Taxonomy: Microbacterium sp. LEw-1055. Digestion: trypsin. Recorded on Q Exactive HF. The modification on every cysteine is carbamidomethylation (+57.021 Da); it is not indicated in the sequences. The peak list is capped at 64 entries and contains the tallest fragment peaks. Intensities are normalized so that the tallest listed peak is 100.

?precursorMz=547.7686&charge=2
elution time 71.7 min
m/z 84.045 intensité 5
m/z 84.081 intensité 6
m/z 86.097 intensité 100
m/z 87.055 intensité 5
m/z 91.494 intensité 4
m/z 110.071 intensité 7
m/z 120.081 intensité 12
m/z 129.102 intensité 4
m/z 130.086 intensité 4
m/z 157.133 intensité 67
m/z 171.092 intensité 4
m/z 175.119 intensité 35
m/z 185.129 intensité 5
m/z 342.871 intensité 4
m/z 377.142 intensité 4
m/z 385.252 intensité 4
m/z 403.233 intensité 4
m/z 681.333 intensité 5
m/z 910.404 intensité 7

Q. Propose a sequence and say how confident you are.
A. AINDFMLDR [0.98]

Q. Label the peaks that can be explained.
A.
ion	m/z
immonium L/I	86.097
immonium N	87.055
immonium F	120.081
a2	157.133
y1	175.119
b2	185.129
internal NDF	377.142
y3	403.233
y5	681.333
y7	910.404

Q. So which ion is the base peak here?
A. At m/z 86.097: immonium L/I, corresponding to the immonium ion of leucine or isoleucine.

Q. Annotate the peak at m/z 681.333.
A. m/z 681.333 corresponds to y5, i.e. the last 5 residues (FMLDR), charge 1+.

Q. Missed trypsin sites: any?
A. Missed sites: 0.

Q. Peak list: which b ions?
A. b2.